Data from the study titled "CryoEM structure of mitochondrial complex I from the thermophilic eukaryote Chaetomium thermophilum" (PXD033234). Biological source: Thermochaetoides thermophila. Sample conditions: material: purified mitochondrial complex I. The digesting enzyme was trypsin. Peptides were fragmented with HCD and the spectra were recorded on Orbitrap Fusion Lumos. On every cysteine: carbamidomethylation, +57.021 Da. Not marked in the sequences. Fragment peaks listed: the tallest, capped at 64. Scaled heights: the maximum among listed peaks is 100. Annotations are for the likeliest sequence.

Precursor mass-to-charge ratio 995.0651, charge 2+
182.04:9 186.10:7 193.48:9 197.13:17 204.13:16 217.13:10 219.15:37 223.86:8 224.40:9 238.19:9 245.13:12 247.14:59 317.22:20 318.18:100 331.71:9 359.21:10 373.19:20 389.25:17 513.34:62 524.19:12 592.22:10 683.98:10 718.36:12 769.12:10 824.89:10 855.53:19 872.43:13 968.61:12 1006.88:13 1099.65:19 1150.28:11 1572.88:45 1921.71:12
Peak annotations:
  197.13 VP internal
  204.13 y2
  217.13 PF-CO internal
  219.15 a2
  245.13 PF internal
  247.14 b2
  317.22 y3
  318.18 b3
  373.19 PFQ internal
  513.34 y5
  718.36 PFQTML internal
  855.53 y9
  968.61 y10
  1099.65 y11
  1572.88 y15
Suggested sequence: FVAVPFQTMLATAVPVIGK, probability 0.99
Share of listed intensity explained: 71% | Cleavages seen: 9 of 18 | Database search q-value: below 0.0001 | Taxon: Chaetomium thermophilum | Measured neutral mass: 1988.116 Da | Residues the ladder does not order: F1-V2, P5-T8, A11-V14, P15-V16, G18-K19